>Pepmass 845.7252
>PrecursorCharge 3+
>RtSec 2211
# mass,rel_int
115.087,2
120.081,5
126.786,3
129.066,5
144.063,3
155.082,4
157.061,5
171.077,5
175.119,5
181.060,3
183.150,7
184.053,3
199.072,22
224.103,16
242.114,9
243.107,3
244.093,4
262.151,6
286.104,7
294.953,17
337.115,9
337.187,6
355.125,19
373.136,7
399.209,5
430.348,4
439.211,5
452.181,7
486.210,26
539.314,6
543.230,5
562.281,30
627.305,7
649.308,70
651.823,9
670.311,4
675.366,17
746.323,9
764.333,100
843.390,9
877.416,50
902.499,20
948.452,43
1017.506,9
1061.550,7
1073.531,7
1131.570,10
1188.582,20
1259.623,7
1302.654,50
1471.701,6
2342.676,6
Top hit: ESSSPLSSNQSEPGSIALN(deam)SYHSR
Probability: 90%
Chemical formula: C104H163N31O43 | Calculated mass: 2534.1521 Da | Precursor error: +0.7 ppm | Backbone bonds with an ion: 10 of 23 | Protein's organism: Homo sapiens | Order not shown by the fragments: E1-E12, P13-S15
Peak identities: {"175.12": "y1 +R", "262.15": "y2 +S", "399.21": "y3 +H", "562.28": "y4 +Y", "649.31": "y5 +S", "764.33": "y6 +N(deam)", "877.42": "y7 +L", "439.21": "y7(2+)", "948.45": "y8 +A", "1061.55": "y9 +I", "1302.65": "y12 +PGS", "651.82": "y12(2+)", "746.32": "y6-18", "1188.58": "y11-17", "199.07": "b2-18", "286.10": "b3-18", "373.14": "b4-18", "670.31": "b7-18", "155.08": "internal PG", "224.10": "internal PGS-18", "242.11": "internal PGS", "243.11": "internal NQ"}

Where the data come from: Sample origin: Homo sapiens. The digestion used trypsin. Precursors were fragmented using HCD.